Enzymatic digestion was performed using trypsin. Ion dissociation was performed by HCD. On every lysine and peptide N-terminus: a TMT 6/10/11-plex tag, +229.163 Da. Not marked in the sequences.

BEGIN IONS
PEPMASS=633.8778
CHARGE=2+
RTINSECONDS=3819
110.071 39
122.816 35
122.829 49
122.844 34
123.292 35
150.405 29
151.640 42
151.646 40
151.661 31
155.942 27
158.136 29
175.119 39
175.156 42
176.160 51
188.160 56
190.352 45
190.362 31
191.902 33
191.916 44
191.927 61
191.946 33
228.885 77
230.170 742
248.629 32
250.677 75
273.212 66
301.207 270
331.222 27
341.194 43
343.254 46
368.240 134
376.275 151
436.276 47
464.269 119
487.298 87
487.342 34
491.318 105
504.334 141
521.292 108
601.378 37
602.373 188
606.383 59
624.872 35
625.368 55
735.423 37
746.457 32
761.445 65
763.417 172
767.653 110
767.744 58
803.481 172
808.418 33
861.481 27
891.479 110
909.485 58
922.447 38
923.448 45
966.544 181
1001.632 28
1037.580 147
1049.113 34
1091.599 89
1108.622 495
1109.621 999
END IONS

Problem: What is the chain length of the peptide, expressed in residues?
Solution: 7 residues long.

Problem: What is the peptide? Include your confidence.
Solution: AYGLEQK (very high, 98%)

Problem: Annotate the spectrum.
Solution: [(230.170, "intact tag"), (301.207, "b1"), (966.544, "y6"), (763.417, "b5"), (803.481, "y5"), (376.275, "y1"), (504.334, "y2"), (464.269, "b2"), (891.479, "b6"), (521.292, "b3"), (273.212, "a1"), (625.368, "precursor-NH3++"), (436.276, "a2"), (735.423, "a5"), (624.872, "precursor-H2O++"), (746.457, "y4")]

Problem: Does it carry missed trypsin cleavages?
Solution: Zero.

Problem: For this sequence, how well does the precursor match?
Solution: With a calculated m/z of 633.8765, the error comes to +2.0 ppm.

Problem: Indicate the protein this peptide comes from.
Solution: Glycine/betaine ABC transporter (E6L36_04005, A0AB74ID07), residues 63 to 69.

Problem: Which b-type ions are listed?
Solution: b1, b2, b3, b5 and b6.